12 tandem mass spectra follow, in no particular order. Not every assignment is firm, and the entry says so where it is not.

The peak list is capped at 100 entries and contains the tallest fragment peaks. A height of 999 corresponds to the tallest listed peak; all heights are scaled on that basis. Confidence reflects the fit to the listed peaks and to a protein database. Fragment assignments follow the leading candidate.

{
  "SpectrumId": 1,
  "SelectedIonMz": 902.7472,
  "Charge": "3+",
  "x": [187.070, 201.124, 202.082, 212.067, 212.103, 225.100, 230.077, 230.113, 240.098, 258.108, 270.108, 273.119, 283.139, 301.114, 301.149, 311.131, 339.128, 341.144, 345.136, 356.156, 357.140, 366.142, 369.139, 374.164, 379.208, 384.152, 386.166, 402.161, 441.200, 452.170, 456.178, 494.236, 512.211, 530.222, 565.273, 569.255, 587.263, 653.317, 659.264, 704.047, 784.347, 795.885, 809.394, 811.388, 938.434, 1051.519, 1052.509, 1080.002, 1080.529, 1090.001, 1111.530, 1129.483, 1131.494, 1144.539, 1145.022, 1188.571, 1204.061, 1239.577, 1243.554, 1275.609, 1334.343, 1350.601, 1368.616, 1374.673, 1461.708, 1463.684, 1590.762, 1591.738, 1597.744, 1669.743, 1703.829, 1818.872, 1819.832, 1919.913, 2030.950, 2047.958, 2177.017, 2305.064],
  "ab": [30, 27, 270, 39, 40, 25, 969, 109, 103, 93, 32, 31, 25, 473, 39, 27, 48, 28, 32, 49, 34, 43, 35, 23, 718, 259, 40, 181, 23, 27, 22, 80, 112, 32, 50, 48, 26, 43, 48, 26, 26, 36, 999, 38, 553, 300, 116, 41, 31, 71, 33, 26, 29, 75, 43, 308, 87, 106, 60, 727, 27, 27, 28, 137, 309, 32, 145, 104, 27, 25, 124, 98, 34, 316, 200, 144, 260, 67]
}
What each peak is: 379.208 y3 +GFR; 494.236 y4 +D; 565.273 y5 +A; 283.139 y5 2+; 809.394 y7 +PF; 938.434 y8 +E; 1051.519 y9 +L; 1188.571 y10 +H; 1275.609 y11 +S; 1374.673 y12 +V; 1461.708 y13 +S; 1590.762 y14 +E; 795.885 y14 2+; 1703.829 y15 +I; 1818.872 y16 +D; 1919.913 y17 +T; 2047.958 y18 +Q; 2177.017 y19 +E; 2305.064 y20 +Q; 230.077 b2 +(cam)-GD; 301.114 b3 +A; 402.161 b4 +T; 530.222 b5 +Q; 659.264 b6 +E; 2030.950 y18-NH3; 1080.002 y19-H2O 2+; 1144.539 y20-NH3 2+; 212.067 b2-H2O; 384.152 b4-H2O; 512.211 b5-H2O; 202.082 a2; 273.119 a3; 374.164 a4; 187.070 internal DA; 212.103 internal TQ-H2O; 225.100 internal SH; 230.113 internal TQ; 240.098 internal QE-H2O; 258.108 internal QE; 301.149 internal ATQ; 386.166 internal QEQ
Peptide call: (cam)-GDATQEQTDIESVSHLEPFADGFR - 0.70; else something unlisted - 0.30

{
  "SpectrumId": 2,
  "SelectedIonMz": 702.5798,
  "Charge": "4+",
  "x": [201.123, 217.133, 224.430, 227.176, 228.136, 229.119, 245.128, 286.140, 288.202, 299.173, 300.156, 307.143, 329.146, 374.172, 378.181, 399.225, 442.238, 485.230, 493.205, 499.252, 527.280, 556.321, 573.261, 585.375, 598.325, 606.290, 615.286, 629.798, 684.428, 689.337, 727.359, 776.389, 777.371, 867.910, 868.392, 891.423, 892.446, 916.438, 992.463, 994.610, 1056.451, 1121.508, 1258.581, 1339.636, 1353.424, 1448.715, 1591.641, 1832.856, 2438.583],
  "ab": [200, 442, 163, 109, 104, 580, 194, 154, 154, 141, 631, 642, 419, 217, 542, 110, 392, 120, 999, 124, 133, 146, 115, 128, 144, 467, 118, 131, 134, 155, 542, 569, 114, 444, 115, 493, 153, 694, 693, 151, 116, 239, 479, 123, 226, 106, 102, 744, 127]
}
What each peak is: 307.143 y2 +C(cam)K; 378.181 y3 +A; 493.205 y4 +D; 606.290 y5 +I; 776.389 y7 +GL; 229.119 b2 +ID; 300.156 b3 +A; 399.225 b4 +V; 527.280 b5 +Q; 598.325 b6 +A; 727.359 b7 +E; 1339.636 y12-NH3; 201.123 a2; 286.140 internal DAV; 299.173 internal AVQ; 329.146 internal QAE; 374.172 internal PFE
Peptide call: IDAVQAEYSPFETVHETNGLIDAC(cam)K - 0.90

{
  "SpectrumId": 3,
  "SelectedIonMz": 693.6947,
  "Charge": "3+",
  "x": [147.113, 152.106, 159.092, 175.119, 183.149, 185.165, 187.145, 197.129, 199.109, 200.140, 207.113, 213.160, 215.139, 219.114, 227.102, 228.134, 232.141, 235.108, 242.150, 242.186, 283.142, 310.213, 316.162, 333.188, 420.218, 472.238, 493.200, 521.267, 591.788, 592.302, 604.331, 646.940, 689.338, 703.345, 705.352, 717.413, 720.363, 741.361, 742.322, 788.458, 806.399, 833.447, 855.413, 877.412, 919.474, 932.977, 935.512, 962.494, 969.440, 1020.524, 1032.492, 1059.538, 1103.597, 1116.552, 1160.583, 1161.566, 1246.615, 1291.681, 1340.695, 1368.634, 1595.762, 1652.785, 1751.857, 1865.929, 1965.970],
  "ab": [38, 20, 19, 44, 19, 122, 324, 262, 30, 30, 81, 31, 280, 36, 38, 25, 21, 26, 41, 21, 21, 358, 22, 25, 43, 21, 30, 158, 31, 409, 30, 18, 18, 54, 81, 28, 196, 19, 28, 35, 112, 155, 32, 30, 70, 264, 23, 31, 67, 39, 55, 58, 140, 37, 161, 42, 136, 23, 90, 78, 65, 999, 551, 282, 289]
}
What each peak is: 175.119 y1 +R; 232.141 y2 +G; 333.188 y3 +T; 420.218 y4 +S; 521.267 y5 +T; 592.302 y6 +A; 720.363 y7 +Q; 833.447 y8 +L; 962.494 y9 +E; 1059.538 y10 +P; 1160.583 y11 +T; 1368.634 y13 +AD(na); 741.361 y14 2+ +L; 1595.762 y15 +N; 1652.785 y16 +G; 1751.857 y17 +V; 932.977 y18 2+ +I; 1965.970 y19 +T; 215.139 b2 +IT; 919.474 b9; 1020.524 b10 +T; 1246.615 b12 +PE; 316.162 y3-NH3; 703.345 y7-NH3; 197.129 b2-H2O; 310.213 b3-H2O; 187.145 a2; 185.165 internal IV-CO; 199.109 internal TP; 200.140 internal NL-CO; 213.160 internal IV; 227.102 internal PE; 228.134 internal NL; 242.150 internal LQ
Peptide call: ITIVGNLADTPELQATSTGR, carrying a sodium ion in place of a proton (+21.982 Da) at an undetermined site - 0.90

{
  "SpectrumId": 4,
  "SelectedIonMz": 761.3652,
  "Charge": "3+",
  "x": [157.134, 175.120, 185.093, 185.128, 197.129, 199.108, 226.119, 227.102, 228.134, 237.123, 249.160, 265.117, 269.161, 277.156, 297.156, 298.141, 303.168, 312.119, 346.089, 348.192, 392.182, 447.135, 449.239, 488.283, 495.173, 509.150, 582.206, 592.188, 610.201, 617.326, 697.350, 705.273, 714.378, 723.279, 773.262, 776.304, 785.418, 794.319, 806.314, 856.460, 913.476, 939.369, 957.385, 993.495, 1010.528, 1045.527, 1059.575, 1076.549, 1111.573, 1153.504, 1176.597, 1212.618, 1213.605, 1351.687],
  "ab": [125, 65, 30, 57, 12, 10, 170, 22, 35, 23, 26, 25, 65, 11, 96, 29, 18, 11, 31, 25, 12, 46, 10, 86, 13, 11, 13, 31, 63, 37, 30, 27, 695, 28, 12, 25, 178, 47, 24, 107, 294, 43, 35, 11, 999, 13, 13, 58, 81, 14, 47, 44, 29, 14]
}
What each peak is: 175.120 y1 +R; 488.283 y4 +AIE; 617.326 y5 +E; 714.378 y6 +P; 785.418 y7 +A; 856.460 y8 +A; 913.476 y9 +G; 1010.528 y10 +P; 1111.573 y11 +T; 1212.618 y12 +T; 185.128 b2 +AL; 348.192 b3 +Y; 449.239 b4 +T; 794.319 b7 +DDD; 957.385 b8 +Y; 697.350 y6-NH3; 993.495 y10-NH3; 776.304 b7-H2O; 939.369 b8-H2O; 1153.504 b10-H2O; 157.134 a2; 199.108 internal TP; 226.119 internal PGA; 227.102 internal PE; 237.123 internal YT-CO; 249.160 internal LY-CO; 265.117 internal YT; 277.156 internal LY; 297.156 internal PGAA; 298.141 internal APE; 346.089 internal DDD; 392.182 internal DYL; 447.135 internal TDDD; 495.173 internal YTDD; 509.150 internal DDDY
Peptide call: ALYTDDDYLTTPGAAPEAIER - 0.99

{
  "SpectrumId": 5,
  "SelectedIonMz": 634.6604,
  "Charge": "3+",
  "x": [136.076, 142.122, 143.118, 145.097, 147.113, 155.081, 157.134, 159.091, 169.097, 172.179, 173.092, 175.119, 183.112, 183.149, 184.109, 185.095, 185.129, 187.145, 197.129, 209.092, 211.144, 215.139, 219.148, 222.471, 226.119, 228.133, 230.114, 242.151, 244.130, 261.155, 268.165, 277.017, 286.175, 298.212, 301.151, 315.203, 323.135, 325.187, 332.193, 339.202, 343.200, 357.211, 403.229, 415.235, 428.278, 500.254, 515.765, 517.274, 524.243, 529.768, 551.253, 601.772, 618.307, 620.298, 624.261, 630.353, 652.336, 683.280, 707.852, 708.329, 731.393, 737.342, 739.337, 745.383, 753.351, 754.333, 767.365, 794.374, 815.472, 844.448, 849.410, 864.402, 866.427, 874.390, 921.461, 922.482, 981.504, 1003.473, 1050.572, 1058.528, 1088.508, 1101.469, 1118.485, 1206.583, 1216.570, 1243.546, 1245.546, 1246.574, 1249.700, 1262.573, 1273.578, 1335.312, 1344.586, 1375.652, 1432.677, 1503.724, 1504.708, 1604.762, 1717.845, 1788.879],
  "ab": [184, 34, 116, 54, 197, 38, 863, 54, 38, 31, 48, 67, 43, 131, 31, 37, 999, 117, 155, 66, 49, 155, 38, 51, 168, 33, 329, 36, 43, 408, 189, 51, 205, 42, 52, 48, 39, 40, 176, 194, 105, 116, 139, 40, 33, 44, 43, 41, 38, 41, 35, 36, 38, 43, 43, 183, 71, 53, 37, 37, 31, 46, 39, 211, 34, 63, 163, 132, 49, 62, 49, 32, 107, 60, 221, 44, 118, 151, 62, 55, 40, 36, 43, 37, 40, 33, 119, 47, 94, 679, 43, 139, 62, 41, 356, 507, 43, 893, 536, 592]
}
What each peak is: 147.113 y1 +K; 261.155 y2 +N; 332.193 y3 +A; 403.229 y4 +A; 517.274 y5 +N; 630.353 y6 +L; 745.383 y7 +D; 844.448 y8 +V; 981.504 y9 +H; 1262.573 y12 +GSD(na); 1375.652 y13 +I; 1432.677 y14 +G; 1503.724 y15 +A; 1604.762 y16 +T; 1717.845 y17 +I; 1788.879 y18 +A; 185.129 b2 +IA; 298.212 b3 +I; 921.461 b10; 1058.528 b11 +H; 529.768 b11 2+; 244.130 y2-NH3; 500.254 y5-NH3; 551.253 y10-NH3 2+; 1245.546 y12-NH3; 708.329 y14-NH3 2+; 794.374 y16-NH3 2+; 157.134 a2; 145.097 internal TA-CO; 155.081 internal TA-H2O; 173.092 internal TA; 187.145 internal IT-CO; 197.129 internal IT-H2O; 215.139 internal IT; 228.133 internal LN; 230.114 internal TAG; 242.151 internal AGI; 268.165 internal AIT-H2O; 286.175 internal AIT; 343.200 internal ITAG; 357.211 internal AITA
Peptide call: IAITAGIGSDHVDLNAANK and a sodium ion in place of a proton (+21.982 Da), position not fixed by the fragments - 0.90

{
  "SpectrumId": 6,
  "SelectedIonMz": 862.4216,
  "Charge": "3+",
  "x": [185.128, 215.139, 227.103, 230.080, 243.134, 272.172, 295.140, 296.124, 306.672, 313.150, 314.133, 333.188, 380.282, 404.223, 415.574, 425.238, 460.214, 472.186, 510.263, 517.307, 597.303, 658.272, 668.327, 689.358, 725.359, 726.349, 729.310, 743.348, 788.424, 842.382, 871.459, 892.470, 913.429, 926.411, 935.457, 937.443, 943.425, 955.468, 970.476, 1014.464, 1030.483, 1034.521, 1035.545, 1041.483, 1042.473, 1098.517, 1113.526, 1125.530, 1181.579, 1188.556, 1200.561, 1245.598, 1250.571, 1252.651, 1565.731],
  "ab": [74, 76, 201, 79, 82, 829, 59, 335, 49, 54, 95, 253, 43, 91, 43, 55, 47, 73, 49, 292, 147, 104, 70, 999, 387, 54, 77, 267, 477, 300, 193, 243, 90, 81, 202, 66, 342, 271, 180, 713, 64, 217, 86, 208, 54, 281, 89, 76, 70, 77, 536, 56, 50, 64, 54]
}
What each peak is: 510.263 y4; 597.303 y5 +S; 668.327 y6 +A; 725.359 y7 +G; 943.425 y8 +W(diox); 1014.464 y9 +A; 1113.526 y10 +V; 1200.561 y11 +S; 243.134 b2 +EI; 1125.530 b11; 926.411 y8-NH3; 425.238 b4-H2O; 215.139 a2; 295.140 internal PSQ-H2O; 296.124 internal EPS-H2O; 313.150 internal PSQ; 314.133 internal EPS; 460.214 internal PSQF
Peptide call: EILSSGPEPSQFISVAW(diox)GASSTFR - 0.40; else something unlisted - 0.60

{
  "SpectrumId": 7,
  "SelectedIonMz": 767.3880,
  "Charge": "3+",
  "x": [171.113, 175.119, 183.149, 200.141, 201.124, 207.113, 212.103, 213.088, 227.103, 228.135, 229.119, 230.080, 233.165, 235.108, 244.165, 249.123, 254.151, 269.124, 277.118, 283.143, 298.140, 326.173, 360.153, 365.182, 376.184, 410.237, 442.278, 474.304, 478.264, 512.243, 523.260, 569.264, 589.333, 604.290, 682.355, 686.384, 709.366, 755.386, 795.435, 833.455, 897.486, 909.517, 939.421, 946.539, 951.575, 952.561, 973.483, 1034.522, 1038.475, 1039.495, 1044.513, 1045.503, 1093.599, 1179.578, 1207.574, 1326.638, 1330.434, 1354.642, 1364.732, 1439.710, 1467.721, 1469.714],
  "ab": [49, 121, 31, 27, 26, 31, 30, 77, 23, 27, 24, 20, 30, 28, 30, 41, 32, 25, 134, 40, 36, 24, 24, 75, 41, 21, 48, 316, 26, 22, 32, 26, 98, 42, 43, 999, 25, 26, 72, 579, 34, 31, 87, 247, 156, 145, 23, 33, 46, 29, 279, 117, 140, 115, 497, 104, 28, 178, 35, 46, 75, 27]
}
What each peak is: 175.119 y1 +R; 474.304 y4 +LSV; 589.333 y5 +D; 686.384 y6 +P; 833.455 y7 +F; 946.539 y8 +L; 1093.599 y9 +F; 235.108 b2 +AY; 1044.513 b10; 1207.574 b11 +Y; 604.290 b11 2+; 1354.642 b12 +F; 1467.721 b13 +L; 207.113 a2; 1179.578 a11; 201.124 internal LS; 213.088 internal PD; 229.119 internal LD; 298.140 internal PAE; 326.173 internal PDL
Peptide call: AYLDRPAEAGYFLFPDLSVR - 0.90

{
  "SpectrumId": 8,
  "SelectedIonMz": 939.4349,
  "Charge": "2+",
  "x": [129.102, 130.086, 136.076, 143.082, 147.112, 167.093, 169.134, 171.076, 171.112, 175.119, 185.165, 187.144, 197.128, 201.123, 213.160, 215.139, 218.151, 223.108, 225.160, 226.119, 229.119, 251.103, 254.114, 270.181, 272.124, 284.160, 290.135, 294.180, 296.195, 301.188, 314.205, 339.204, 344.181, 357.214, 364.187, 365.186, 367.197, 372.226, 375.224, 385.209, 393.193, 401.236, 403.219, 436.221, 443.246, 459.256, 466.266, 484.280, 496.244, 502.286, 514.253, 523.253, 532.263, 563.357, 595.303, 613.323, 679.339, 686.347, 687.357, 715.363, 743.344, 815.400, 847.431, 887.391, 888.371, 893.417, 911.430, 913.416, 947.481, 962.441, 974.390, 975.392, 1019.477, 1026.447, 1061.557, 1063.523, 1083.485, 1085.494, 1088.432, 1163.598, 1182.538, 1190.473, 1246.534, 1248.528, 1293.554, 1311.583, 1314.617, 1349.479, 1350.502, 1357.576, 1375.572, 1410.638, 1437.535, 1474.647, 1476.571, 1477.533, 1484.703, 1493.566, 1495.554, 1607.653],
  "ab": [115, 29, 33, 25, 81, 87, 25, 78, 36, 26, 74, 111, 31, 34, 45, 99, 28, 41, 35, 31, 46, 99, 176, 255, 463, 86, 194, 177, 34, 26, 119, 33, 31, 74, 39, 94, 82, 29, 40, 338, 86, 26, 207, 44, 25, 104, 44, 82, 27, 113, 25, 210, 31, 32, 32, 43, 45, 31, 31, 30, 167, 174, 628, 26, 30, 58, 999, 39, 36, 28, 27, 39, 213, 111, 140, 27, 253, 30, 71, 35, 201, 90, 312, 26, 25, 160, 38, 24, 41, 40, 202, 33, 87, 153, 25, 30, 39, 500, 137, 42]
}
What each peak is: 147.112 y1 +K; 218.151 y2 +A; 365.186 y3 +M(ox); 436.221 y4 +A; 523.253 y5 +S; 743.344 y7 +GY; 911.430 y9 +PA; 1026.447 y10 +D; 1083.485 y11 +G; 1246.534 y12 +Y; 1375.572 y13 +E; 1474.647 y14 +V; 290.135 b3 +TST; 403.219 b4 +L; 502.286 b5 +V; 129.102 y1-H2O; 130.086 y1-NH3; 201.123 y2-NH3; 301.188 y3-CH4SO; 372.226 y4-CH4SO; 459.256 y5-CH4SO; 679.339 y7-CH4SO; 847.431 y9-CH4SO; 893.417 y9-H2O; 1019.477 y11-CH4SO; 1182.538 y12-CH4SO; 1311.583 y13-CH4SO; 1357.576 y13-H2O; 171.076 b2-H2O; 272.124 b3-H2O; 385.209 b4-H2O; 484.280 b5-H2O; 613.323 b6-H2O; 375.224 a4; 185.165 internal LV-CO; 187.144 internal TL-CO; 197.128 internal TL-H2O; 213.160 internal LV; 215.139 internal TL; 223.108 internal YS-CO; 226.119 internal PAG; 229.119 internal VE; 251.103 internal YS; 296.195 internal TLV-H2O; 314.205 internal TLV; 401.236 internal STLV; 443.246 internal TLVE; 136.076 imm Y
Peptide call: TSTLVEYGDPAGYSAM(ox)AK picked at isotope +1 - 0.99

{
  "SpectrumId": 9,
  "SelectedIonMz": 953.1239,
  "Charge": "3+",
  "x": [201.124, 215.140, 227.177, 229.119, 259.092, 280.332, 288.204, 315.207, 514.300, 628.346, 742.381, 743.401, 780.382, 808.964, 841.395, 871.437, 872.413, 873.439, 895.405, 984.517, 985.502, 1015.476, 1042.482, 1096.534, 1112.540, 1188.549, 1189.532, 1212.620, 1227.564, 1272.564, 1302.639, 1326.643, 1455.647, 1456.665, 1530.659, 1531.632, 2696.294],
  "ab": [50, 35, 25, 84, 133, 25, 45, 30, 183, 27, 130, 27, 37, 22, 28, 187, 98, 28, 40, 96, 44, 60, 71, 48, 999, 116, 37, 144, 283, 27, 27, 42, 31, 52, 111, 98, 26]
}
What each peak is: 1015.476 y8; 1112.540 y9 +P; 1227.564 y10 +D; 1326.643 y11 +V; 1455.647 y12 +E; 1189.532 b11; 1302.639 b12 +L; 1042.482 b10-H2O; 201.124 internal TV; 229.119 internal VE
Peptide call: KN(deam)DEAGPFTVELVEVDPSSDLQYFR picked at isotope +1 - 0.65; else KNDEAGPFTVELVEVDPSSDLQYFR picked at isotope +2 - 0.25
Deamidation and a 13C precursor both add about 1 Da.

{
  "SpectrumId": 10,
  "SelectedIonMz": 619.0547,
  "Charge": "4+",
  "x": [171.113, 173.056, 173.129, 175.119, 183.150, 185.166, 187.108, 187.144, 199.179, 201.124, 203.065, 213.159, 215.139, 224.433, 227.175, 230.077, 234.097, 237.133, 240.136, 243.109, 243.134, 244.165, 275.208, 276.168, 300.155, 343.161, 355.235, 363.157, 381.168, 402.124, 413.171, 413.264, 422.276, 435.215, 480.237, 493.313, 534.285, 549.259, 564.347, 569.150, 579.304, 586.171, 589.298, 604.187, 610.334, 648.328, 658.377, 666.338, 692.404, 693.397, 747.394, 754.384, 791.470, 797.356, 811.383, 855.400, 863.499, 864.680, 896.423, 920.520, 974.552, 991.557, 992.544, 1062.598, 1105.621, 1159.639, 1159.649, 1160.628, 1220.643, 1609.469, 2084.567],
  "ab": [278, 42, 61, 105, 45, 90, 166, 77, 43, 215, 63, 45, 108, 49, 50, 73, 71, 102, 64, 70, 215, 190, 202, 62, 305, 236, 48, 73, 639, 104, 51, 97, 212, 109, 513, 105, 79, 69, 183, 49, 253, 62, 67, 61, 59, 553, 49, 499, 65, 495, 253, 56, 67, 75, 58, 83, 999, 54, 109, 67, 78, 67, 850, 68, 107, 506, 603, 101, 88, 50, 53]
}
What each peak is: 275.208 y2 +KK; 422.276 y3 +F; 493.313 y4 +A; 564.347 y5 +A; 693.397 y6 +E; 863.499 y8 +GI; 992.544 y9 +E; 1105.621 y10 +L; 1220.643 y11 +D; 811.383 y15 2+; 381.168 b3 +GWH; 480.237 b4 +V; 579.304 b5 +V; 666.338 b6 +S; 363.157 b3-H2O; 648.328 b6-H2O; 747.394 b7-H2O; 797.356 b15-NH3 2+; 171.113 internal GI; 173.056 internal DG; 187.108 internal VS; 203.065 internal SD; 215.139 internal LE-CO; 230.077 internal DN; 237.133 internal HV; 243.134 internal LE; 300.155 internal LEG; 343.161 internal NDL; 402.124 internal DGDN
Peptide call: GWHVVSVSDGDNDLEGIEAAFKK - 0.99

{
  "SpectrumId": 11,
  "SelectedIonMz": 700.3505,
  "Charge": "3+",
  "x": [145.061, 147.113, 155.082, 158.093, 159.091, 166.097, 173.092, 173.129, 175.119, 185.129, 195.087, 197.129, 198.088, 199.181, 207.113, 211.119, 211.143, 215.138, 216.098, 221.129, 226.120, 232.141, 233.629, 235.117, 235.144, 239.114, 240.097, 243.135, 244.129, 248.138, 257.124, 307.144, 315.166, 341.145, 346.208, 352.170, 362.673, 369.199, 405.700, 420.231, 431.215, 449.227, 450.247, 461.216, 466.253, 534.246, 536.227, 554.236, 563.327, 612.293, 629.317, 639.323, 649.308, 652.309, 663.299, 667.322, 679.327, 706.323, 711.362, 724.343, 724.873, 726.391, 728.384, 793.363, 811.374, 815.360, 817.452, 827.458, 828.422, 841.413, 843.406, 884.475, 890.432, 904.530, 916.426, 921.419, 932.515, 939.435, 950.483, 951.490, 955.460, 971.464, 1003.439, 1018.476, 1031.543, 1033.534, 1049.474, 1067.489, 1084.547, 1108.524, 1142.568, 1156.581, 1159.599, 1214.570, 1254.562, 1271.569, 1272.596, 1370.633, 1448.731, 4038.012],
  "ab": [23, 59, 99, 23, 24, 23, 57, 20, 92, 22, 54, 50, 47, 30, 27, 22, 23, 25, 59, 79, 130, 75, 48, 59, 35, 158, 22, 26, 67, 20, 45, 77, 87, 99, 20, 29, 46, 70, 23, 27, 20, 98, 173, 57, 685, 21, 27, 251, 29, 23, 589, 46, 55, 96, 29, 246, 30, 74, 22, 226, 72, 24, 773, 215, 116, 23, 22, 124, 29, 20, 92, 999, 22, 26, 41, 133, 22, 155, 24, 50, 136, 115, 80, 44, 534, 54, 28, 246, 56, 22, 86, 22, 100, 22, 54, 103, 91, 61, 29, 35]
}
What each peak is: 175.119 y1 +R; 232.141 y2 +G; 369.199 y3 +H; 466.253 y4 +P; 233.629 y4 2+; 629.317 y5 +Y; 315.166 y5 2+; 728.384 y6 +V; 827.458 y7 +V; 884.475 y8 +G; 1031.543 y9 +F; 1159.599 y10 +Q; 239.114 b2 +HT; 554.236 b4 +WE; 667.322 b5 +L; 724.343 b6 +G; 362.673 b6 2+; 811.374 b7 +S; 939.435 b8 +Q; 1067.489 b9 +Q; 534.246 b9 2+; 1214.570 b10 +F; 1271.569 b11 +G; 1370.633 b12 +V; 158.093 y1-NH3; 352.170 y3-NH3; 449.227 y4-NH3; 612.293 y5-NH3; 711.362 y6-NH3; 1142.568 y10-NH3; 828.422 y15-H2O 2+; 536.227 b4-H2O; 649.308 b5-H2O; 706.323 b6-H2O; 793.363 b7-H2O; 921.419 b8-H2O; 461.216 b8-H2O 2+; 1049.474 b9-H2O; 1254.562 b11-NH3; 211.119 a2; 639.323 a5; 145.061 internal GS; 195.087 internal HG; 198.088 internal SQ-H2O; 215.138 internal EL-CO; 216.098 internal SQ; 235.117 internal PH; 243.135 internal EL; 257.124 internal QQ; 159.091 imm W
Peptide call: HTWELGSQQFGVVYPHGR picked at isotope +1 - 0.99

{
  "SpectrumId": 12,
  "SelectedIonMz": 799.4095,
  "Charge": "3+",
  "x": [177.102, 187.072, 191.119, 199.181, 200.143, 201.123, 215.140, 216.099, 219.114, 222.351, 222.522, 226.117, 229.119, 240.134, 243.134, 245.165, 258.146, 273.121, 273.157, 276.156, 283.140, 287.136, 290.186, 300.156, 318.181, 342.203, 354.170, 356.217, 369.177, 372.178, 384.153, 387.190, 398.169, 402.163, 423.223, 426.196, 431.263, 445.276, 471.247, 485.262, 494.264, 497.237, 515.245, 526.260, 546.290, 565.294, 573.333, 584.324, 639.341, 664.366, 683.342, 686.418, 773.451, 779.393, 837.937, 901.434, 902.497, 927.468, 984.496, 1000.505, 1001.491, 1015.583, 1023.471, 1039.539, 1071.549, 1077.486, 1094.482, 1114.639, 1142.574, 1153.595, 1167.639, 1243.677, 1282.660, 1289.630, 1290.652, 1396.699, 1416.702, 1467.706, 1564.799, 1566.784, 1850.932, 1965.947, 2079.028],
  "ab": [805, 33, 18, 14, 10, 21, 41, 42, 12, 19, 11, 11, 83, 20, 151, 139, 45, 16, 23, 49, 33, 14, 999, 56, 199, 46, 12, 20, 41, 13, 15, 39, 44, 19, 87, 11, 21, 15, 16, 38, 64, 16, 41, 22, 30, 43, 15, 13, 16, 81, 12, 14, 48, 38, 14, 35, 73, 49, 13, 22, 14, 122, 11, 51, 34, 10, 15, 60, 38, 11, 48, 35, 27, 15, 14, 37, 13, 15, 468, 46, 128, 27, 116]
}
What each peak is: 276.156 y2 +EK; 423.223 y3 +F; 494.264 y4 +A; 565.294 y5 +A; 664.366 y6 +V; 779.393 y7 +D; 1039.539 y9 +IF; 1167.639 y10 +K; 584.324 y10 2+; 1282.660 y11 +D; 1396.699 y12 +N; 1564.799 y14 +PA; 1850.932 y17 +ASQ; 1965.947 y18 +D; 2079.028 y19 +I; 318.181 b2 +(cam)-FI; 431.263 b3 +I; 546.290 b4 +D; 1000.505 b9; 258.146 y2-H2O; 837.937 y15-H2O 2+; 177.102 a1; 290.186 a2; 187.072 internal DA; 191.119 internal AF-CO; 201.123 internal ID-CO; 216.099 internal SQ; 219.114 internal AF; 226.117 internal QP; 229.119 internal ID; 283.140 internal PAN; 287.136 internal ASQ; 300.156 internal IDA; 342.203 internal IID; 398.169 internal PAND; 402.163 internal DASQ; 526.260 internal PANDK; 639.341 internal PANDKI
Peptide call: (cam)-FIIDASQPANDKIFDVAAFEK - 0.70; else something unlisted - 0.30

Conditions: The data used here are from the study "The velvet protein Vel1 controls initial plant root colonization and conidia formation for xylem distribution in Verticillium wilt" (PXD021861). Species: Verticillium dahliae JR2. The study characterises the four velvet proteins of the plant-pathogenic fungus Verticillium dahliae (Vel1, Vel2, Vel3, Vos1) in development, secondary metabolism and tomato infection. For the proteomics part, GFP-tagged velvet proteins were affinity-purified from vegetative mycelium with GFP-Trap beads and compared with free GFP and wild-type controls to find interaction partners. The enzyme used for digestion was trypsin. The data come from Q Exactive HF. Note that fragments of known charge are reported as if singly charged.